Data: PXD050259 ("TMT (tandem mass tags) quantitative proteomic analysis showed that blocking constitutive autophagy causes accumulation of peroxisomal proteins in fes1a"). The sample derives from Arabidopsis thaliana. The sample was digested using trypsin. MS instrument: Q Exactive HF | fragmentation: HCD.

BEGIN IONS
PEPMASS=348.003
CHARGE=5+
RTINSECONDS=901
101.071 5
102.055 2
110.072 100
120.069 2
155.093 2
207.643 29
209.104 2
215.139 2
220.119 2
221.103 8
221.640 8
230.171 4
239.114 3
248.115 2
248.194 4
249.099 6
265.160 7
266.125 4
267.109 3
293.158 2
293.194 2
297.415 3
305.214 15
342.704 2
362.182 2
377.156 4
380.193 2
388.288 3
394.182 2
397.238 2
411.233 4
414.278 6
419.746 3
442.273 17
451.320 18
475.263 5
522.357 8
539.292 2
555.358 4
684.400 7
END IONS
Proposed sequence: [TMTpro]-HLEHQQHAK[TMTpro]
Estimated confidence: 99%
PTMs: a TMTpro tag on the N-terminus and a TMTpro tag on K9; Matched intensity: 74%; Backbone bonds with an ion: 8 of 8; Protein's organism: Arabidopsis thaliana; Precursor neutral mass: 1734.979 Da
Fragment ions: 101.07 [imm. Q]; 102.06 [imm. E]; 110.07 [imm. H]; 209.10 [internal HA]; 221.64 [b1++]; 239.11 [internal EH-CO]; 249.10 [internal EH-H2O]; 266.13 [internal HQ]; 267.11 [internal EH]; 305.21 [tag ion]; 342.70 [b3++]; 362.18 [internal LEH-H2O]; 380.19 [internal LEH]; 394.18 [internal HQQ]; 411.23 [b4++]; 414.28 [a1]; 442.27 [b1]; 451.32 [y1]; 475.26 [b5++]; 522.36 [y2]; 539.29 [b6++]; 555.36 [b2]; 684.40 [b3]